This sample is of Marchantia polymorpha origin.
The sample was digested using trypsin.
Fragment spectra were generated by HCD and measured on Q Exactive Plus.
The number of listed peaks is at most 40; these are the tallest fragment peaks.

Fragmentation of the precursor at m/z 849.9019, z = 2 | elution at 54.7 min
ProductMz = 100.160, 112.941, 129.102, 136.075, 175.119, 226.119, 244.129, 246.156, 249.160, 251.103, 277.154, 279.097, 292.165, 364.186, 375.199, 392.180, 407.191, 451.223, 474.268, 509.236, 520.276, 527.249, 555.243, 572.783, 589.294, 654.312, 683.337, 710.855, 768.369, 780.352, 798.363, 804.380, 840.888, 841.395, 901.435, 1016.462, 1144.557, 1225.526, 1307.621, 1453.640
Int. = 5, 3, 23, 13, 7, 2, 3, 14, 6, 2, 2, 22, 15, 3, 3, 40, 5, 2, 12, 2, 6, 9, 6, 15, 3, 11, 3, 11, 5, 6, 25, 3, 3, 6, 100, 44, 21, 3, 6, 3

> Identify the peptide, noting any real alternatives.
YDLYKDPSQDVEAR [very high]

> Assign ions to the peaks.
imm(Y) 136.075
y1 175.119
int KD 244.129
y2 246.156
int LY-CO 249.160
a2 251.103
int LY 277.154
b2 279.097
int YK 292.165
a3 364.186
y3 375.199
b3 392.180
int YKD 407.191
y8++ 451.223
y4 474.268
int DLYK 520.276
a4 527.249
b4 555.243
y10++ 572.783
y5 589.294
y11++ 654.312
b5 683.337
y12++ 710.855
y13++ 768.369
b6-H2O 780.352
b6 798.363
y7 804.380
precursor-H2O++ 840.888
precursor-NH3++ 841.395
y8 901.435
y9 1016.462
y10 1144.557
b10 1225.526
y11 1307.621
b12 1453.640

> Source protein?
beta-glucosidase (Mp_1g11940, A0AAF6AP68), residues 22 to 35 (shared; other genes: 1).

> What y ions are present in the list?
y1, y2, y3, y4, y5, y7, y8, y9, y10, y11, y12 and y13.